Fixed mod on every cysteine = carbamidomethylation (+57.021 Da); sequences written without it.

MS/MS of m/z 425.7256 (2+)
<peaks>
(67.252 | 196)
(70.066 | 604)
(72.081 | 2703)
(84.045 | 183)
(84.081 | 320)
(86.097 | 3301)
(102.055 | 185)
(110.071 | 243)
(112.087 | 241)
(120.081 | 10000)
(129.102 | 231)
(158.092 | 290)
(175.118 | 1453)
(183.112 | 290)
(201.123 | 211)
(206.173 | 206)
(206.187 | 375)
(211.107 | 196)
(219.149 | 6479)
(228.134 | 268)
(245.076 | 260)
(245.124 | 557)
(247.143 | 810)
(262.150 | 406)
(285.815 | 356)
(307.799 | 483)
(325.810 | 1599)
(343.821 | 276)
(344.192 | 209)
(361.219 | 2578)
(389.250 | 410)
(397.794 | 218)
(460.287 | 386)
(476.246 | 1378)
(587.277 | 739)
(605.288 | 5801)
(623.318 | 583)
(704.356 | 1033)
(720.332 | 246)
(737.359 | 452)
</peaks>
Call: LNM[+31.9898]ATLR
Match confidence: 0.75
Other possibilities: none of these (0.25)
What each peak is: L/I immonium at 86.097, y1+ at 175.118, y5+ at 623.318, y6+ at 737.359, y3+ at 389.250, y4+ at 460.287, y1-NH3+ at 158.092, b2+ at 228.134, y6-NH3+ at 720.332, R-NH3 immonium at 112.087, b2-NH3+ at 211.107

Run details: This sample is of Mus musculus origin. Sample conditions: treatment: IgG control pull-down. Protease: trypsin. Acquisition: HCD on Q Exactive.